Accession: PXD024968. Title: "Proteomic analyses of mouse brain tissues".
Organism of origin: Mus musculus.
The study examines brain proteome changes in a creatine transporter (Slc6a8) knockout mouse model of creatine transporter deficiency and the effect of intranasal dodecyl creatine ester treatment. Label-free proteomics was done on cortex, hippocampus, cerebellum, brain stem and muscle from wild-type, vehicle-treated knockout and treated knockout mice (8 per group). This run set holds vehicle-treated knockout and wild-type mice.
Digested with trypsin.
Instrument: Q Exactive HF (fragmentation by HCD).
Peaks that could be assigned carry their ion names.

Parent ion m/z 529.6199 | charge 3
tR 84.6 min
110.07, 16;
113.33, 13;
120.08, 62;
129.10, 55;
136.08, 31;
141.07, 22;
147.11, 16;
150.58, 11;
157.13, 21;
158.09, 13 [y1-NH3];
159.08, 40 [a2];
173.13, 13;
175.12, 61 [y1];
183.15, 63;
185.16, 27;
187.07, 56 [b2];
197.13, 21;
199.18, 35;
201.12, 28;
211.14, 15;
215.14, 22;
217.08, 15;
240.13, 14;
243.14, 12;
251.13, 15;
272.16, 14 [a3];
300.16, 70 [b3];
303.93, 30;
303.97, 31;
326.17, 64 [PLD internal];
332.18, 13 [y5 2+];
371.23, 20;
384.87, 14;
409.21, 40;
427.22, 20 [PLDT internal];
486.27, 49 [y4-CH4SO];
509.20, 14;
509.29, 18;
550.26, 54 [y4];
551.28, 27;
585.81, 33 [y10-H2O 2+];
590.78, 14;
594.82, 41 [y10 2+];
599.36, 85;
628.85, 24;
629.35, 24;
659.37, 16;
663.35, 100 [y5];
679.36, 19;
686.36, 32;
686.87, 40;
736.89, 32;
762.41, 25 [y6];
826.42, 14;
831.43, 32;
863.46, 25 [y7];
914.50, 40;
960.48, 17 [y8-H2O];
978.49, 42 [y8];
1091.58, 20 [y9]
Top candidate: GELVPLDTVLDM(+15.99)LR (firm)
Precursor mass error: -0.4 ppm | Intensity explained: 41% | Cleavages seen: 10 of 13 | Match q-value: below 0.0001 | Protein match: Adenylate kinase isoenzyme 1 (Ak1, Q9R0Y5) | Species: Mus musculus | Observed mass: 1585.838 Da